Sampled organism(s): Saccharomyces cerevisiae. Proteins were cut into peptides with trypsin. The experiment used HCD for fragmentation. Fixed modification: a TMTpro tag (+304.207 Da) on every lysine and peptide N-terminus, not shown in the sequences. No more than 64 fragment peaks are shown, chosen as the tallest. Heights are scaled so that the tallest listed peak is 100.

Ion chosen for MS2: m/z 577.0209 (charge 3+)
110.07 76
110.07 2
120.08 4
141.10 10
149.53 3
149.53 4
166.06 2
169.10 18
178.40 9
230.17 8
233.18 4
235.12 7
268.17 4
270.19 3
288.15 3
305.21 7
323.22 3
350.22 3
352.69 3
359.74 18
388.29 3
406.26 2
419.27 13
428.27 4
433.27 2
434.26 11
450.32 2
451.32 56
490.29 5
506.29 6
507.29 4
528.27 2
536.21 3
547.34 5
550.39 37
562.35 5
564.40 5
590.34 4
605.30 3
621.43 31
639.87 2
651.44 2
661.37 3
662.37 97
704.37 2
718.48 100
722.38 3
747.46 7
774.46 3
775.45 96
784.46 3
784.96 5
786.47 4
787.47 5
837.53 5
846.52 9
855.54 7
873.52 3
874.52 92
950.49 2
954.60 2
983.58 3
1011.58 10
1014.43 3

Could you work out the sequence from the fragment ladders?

The neutral mass of the precursor (m/z 577.0209, 3+) is 1728.041 Da.

With water plus a proton (19.018) as the starting point, the y ladder from the C-terminus reads:
y1 451.32: +432.30 = K(+304.21)
y2 550.39: +99.07 = V
y3 621.43: +71.04 = A
y4 718.48: +97.05 = P
y5 855.54: +137.06 = H
y6 954.60: +99.06 = V
The last y ion falls 774.45 short of MH+, which corresponds to a stretch that the mass alone does not identify

We read the b series from the N-terminus, starting from a proton (1.007):
b1 434.26: +433.25 = E with the terminal +304.21
b2 547.34: +113.08 = L/I
b3 662.37: +115.03 = D
b4 775.45: +113.08 = L/I
b5 874.52: +99.07 = V
b6 1011.58: +137.06 = H

Answer: the peptide is ELDIVHPAVK, with calculated mass 1728.043 Da. Note that the steps do not separate L from I.

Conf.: 0.99
Peak identities:
y1 451.32
y2 550.39
y3 621.43
y4 718.48
y4^2+ 359.74
y5 855.54
y5^2+ 428.27
y6 954.60
b1 434.26
b2 547.34
b3 662.37
b4 775.45
b5 874.52
b6 1011.58
b6^2+ 506.29
b8^2+ 590.34
b9^2+ 639.87
a1 406.26
a4 747.46
a5 846.52
a6 983.58
internal-PA-28 141.10
internal-PA 169.10
internal-HP 235.12
internal-PAV 268.17
internal-IVH 350.22
imm(H) 110.07
cleaved tag 305.21